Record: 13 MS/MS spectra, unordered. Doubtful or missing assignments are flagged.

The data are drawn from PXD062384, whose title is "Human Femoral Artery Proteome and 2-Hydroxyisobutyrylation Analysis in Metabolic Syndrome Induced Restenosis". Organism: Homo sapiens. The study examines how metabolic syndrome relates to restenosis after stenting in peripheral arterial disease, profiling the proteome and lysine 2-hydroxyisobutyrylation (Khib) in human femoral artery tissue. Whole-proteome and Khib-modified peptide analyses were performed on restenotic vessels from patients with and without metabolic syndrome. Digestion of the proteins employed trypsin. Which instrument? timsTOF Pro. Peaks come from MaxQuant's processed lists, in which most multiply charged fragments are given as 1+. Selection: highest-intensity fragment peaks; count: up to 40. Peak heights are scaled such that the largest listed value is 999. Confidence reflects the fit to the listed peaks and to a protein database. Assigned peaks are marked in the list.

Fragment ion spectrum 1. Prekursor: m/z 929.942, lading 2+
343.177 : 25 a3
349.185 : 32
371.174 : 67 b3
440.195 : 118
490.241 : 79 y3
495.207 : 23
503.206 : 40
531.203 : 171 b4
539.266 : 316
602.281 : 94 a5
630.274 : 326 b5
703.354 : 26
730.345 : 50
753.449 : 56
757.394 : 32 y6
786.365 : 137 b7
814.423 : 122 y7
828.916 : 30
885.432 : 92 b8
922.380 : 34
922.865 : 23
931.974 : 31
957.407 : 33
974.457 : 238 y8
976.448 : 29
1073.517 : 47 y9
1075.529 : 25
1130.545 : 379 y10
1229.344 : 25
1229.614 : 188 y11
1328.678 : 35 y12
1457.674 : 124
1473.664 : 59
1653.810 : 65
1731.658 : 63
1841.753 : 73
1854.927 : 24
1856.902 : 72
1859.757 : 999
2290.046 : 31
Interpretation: (+26.02)-LAC(+57.02)C(+57.02)VVGVC(+57.02)GPGLWER (fairly high)
Mods: an acetaldehyde adduct on the N-terminus, carbamidomethylation on C3, carbamidomethylation on C4 and carbamidomethylation on C9
Calculated mass: 1857.8688 Da

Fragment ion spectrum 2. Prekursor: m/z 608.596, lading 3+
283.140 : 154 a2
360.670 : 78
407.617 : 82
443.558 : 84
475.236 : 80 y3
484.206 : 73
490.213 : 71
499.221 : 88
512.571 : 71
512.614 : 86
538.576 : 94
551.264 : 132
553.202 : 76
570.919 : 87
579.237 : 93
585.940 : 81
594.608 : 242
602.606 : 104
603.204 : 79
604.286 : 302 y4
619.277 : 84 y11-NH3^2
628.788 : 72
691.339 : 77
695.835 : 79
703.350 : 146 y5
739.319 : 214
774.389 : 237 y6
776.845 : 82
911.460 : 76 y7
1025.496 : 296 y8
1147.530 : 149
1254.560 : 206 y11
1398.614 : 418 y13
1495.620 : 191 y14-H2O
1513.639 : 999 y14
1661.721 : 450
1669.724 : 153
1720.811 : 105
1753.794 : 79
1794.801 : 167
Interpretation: YFDGSGGN(+0.98)NHAVEHYR (fairly high); alternatively YFDGSGGNN(+0.98)HAVEHYR (very low)
Mods: deamidation on N8
Elemental formula: C79H106N24O27
Calculated mass: 1822.7659 Da

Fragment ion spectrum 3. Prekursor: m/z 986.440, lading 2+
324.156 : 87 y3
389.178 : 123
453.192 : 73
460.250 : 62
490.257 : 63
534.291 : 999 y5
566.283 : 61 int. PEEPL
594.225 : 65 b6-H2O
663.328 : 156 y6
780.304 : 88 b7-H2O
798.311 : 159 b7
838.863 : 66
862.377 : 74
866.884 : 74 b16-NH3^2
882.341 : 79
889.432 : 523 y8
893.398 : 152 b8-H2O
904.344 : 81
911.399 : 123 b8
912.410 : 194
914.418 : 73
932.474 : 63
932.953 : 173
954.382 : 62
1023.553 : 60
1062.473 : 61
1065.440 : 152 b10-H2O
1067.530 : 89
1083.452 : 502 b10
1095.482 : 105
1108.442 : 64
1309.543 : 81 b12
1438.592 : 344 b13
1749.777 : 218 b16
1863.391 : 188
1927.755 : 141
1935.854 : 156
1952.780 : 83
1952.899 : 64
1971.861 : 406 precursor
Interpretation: ESGHSNWLGDPEEPLTGF (fairly high)
Mods: none
Elemental formula: C87H122N22O31
Calculated mass: 1970.8646 Da
Specificity: one end was not made by the enzyme

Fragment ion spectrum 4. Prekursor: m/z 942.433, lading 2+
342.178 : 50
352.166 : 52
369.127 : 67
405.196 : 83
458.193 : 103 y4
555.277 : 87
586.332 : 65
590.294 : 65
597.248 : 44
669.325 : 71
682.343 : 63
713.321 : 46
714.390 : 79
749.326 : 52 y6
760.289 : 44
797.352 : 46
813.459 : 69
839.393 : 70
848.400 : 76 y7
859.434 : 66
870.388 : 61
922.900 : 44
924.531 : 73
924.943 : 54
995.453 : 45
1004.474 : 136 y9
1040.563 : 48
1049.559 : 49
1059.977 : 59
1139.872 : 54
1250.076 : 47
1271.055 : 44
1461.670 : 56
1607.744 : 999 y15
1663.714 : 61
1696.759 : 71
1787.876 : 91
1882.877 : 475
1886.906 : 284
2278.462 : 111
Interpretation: FEPGQSYAGVVQYSHSQ (medium)

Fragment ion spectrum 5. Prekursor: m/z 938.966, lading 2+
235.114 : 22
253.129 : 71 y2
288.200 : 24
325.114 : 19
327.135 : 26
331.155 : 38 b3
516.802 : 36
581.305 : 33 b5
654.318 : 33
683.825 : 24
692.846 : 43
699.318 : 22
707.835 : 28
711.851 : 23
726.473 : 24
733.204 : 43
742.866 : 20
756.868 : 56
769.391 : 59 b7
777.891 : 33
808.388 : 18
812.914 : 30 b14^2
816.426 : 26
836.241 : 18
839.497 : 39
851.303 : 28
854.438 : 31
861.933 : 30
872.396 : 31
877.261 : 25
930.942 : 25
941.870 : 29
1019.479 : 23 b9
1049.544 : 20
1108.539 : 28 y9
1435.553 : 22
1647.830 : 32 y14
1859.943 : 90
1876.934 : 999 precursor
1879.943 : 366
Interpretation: TQTIHSTYSHQQVIPH (low)

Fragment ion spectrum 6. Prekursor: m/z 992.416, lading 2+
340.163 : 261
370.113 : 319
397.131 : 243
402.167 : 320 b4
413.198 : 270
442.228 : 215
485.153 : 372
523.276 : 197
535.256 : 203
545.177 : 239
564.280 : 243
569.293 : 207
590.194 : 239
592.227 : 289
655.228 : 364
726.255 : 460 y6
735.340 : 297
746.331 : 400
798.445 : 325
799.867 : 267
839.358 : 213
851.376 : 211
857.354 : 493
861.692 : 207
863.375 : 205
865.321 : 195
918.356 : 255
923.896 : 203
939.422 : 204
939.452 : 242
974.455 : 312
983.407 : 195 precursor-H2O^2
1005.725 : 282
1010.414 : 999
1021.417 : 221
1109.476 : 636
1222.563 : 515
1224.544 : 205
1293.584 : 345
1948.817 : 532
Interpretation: TDQGEN(+0.98)LEKLEC(+57.02)DSC(+57.02)GK (low); alternatively TDQ(+0.98)GENLEKLEC(+57.02)DSC(+57.02)GK (very low)

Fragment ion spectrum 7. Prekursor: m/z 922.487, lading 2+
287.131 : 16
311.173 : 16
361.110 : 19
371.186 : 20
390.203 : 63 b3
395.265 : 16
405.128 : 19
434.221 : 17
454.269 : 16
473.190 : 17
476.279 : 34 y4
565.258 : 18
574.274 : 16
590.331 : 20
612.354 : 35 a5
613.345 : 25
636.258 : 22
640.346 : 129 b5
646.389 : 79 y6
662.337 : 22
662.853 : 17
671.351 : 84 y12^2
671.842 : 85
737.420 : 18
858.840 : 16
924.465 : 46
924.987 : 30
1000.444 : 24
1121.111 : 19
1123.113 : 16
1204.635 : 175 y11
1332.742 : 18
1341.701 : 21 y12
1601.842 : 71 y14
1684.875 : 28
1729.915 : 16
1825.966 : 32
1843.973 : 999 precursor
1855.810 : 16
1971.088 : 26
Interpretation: IEFIHPQAFN(+0.98)GLTSLR (medium); alternatively IEFIHPQ(+0.98)AFNGLTSLR (very low)

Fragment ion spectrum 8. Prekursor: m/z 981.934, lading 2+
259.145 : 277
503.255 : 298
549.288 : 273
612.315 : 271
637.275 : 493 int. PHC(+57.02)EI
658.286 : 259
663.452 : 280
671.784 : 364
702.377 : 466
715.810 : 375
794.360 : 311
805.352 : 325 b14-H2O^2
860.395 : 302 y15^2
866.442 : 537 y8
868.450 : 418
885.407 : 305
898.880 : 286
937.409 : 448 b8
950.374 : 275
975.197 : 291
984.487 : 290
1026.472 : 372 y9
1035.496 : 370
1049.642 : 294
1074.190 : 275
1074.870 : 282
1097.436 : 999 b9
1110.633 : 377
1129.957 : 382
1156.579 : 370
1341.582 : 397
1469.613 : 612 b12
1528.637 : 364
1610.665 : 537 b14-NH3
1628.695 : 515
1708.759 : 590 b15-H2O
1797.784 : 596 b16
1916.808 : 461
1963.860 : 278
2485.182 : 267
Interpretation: GWGPHC(+57.02)EIC(+57.02)PFQGTVAF (fairly high)
Mods: carbamidomethylation on C6 and carbamidomethylation on C9
Elemental formula: C89H123N23O24S2
Calculated mass: 1961.8553 Da
Specificity: one end was not made by the enzyme

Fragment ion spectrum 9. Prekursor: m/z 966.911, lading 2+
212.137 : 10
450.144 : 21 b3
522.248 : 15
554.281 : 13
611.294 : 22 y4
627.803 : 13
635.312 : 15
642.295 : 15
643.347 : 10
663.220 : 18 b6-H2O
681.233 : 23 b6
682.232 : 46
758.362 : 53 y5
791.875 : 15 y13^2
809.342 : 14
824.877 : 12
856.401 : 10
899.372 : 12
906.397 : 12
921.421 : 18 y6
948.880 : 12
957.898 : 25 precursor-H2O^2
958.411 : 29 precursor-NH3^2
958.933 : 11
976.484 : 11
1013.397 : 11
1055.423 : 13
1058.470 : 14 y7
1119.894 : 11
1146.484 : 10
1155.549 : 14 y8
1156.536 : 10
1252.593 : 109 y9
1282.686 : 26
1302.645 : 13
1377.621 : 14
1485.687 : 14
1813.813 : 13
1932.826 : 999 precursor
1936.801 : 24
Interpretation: C(+119.00)QVSGSPPHYFYWSR (fairly high)
Mods: cysteinylation on C1
Elemental formula: C87H117N23O24S2
Calculated mass: 1931.8083 Da

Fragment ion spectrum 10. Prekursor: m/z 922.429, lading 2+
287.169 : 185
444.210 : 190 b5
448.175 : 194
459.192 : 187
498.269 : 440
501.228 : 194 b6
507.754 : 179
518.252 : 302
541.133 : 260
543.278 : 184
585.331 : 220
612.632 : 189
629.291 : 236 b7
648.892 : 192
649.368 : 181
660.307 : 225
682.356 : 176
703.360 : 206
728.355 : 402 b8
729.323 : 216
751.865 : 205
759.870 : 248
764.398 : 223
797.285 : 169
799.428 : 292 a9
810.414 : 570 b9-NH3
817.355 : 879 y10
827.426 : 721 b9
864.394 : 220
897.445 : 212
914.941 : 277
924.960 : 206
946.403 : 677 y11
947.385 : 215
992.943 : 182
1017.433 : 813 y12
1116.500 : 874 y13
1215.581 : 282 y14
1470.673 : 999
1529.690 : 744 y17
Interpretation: ASGVEGQVVAEGNDGGGGAGR (fairly high)
Mods: none
Elemental formula: C72H118N26O31
Calculated mass: 1842.8456 Da

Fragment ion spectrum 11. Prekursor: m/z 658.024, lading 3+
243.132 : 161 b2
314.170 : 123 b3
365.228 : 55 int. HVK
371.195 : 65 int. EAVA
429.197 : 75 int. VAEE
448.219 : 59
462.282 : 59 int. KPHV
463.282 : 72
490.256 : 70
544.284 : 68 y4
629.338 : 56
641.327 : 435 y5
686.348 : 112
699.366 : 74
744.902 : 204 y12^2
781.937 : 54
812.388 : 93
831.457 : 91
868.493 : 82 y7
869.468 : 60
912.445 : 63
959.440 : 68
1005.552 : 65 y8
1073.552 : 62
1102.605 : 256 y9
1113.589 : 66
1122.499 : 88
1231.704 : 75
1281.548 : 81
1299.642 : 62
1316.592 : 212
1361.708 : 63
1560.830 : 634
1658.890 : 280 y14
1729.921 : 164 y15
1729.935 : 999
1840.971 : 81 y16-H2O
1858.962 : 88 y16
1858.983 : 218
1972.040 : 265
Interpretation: LEAVAEEKPHVKPYFSK (high)
Mods: none
Elemental formula: C92H142N22O26
Calculated mass: 1971.0466 Da
Specificity: one end was not made by the enzyme

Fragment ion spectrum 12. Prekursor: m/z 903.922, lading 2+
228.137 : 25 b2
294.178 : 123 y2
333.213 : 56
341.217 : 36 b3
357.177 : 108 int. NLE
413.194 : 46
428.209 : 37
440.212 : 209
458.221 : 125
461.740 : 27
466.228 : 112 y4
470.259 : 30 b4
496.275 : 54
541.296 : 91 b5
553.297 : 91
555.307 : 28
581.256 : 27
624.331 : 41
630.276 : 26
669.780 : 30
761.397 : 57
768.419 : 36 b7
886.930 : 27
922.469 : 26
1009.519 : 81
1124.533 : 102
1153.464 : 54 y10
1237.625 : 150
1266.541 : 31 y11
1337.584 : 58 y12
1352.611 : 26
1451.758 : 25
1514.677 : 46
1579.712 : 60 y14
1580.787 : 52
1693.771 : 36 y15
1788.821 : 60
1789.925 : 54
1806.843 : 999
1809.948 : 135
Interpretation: LNLEAINYMAADGDFK, carrying a sodium ion in place of a proton (+21.982 Da) at an undetermined site (fairly high)

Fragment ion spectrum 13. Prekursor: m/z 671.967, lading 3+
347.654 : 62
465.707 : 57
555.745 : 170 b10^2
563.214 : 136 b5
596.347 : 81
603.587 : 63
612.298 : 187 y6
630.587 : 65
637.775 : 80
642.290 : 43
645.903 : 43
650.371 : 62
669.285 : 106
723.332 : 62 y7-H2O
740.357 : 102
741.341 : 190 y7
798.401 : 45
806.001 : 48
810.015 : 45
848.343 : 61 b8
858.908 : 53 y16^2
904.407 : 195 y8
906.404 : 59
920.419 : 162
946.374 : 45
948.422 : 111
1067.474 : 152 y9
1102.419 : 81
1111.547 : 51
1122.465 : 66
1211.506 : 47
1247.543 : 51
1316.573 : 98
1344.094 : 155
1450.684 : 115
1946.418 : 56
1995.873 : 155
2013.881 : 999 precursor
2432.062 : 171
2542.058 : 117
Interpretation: C(+57.02)HAGHLN(+0.98)GVYYQ(+0.98)GGTYSK (fairly high)
Mods: carbamidomethylation on C1, deamidation on N7 and deamidation on Q12
Elemental formula: C88H124N24O29S
Calculated mass: 2012.8687 Da